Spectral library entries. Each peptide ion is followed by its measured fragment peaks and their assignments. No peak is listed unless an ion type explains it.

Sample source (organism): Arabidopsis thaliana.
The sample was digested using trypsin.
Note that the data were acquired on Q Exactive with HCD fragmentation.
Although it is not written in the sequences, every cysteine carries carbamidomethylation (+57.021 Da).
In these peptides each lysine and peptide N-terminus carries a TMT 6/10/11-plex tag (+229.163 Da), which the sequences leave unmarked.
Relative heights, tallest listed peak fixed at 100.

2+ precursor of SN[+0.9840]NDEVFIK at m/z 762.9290
<peaks>
- 230.1736  100 <cleaved tag>
- 289.2132  12 <a1>
- 317.2069  17 <b1>
- 376.2843  55 <y1>
- 432.2353  82 <b2>
- 489.3715  30 <y2>
- 636.4395  29 <y3>
- 661.3119  27 <b4>
- 753.9282  12 <precursor-H2O++>
- 790.3577  16 <b5>
- 864.5510  11 <y5>
- 889.4318  21 <b6>
- 1036.4911  20 <b7>
- 1093.6210  38 <y7>
- 1149.5876  9 <b8>
- 1208.6598  10 <y8>
</peaks>
Est. probability: 95%